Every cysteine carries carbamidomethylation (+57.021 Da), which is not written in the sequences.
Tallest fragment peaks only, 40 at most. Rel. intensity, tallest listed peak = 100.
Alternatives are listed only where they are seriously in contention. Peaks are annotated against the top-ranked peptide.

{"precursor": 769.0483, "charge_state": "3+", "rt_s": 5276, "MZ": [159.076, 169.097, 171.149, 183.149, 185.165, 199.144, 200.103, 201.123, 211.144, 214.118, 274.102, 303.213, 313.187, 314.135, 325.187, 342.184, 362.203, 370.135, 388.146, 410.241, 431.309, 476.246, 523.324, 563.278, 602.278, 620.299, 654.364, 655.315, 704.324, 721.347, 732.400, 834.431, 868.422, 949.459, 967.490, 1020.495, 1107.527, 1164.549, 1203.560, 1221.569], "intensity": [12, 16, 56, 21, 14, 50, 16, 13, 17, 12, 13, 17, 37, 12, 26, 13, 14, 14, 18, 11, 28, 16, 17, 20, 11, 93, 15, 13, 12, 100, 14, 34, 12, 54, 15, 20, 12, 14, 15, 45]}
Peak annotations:
159.076 internal SA
171.149 a2
183.149 internal PI-CO
199.144 b2
201.123 internal TV
211.144 internal PI
214.118 internal VN
274.102 internal SAD
313.187 b3
325.187 internal NPI
342.184 internal PIM
362.203 y3
410.241 b4
476.246 y4
523.324 b5
563.278 y5
620.299 y6
654.364 b6
704.324 y7-NH3
721.347 y7
834.431 y8
949.459 y9
967.490 b9-H2O
1020.495 y10
1107.527 y11
1164.549 y12
1203.560 y13-H2O
1221.569 y13
Sequences that fit:
- VVNPIMTETVGGSADLTGSNNTK [0.99]
PTMs: none | Calculated mass: 2304.1267 Da | Precursor error: -1.6 ppm | Bonds covered: 16 of 22 | Taxon: Ruegeria pomeroyi | Neutral mass: 2304.123 Da

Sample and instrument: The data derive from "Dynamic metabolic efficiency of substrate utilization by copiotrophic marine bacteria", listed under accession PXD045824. Species in the dataset: Alteromonas macleodii and Ruegeria pomeroyi DSS-3. Sample details: strain: DSS-3; material: cells; medium: glucose + acetate. Protein digestion was performed with trypsin. Instrument: Orbitrap Fusion.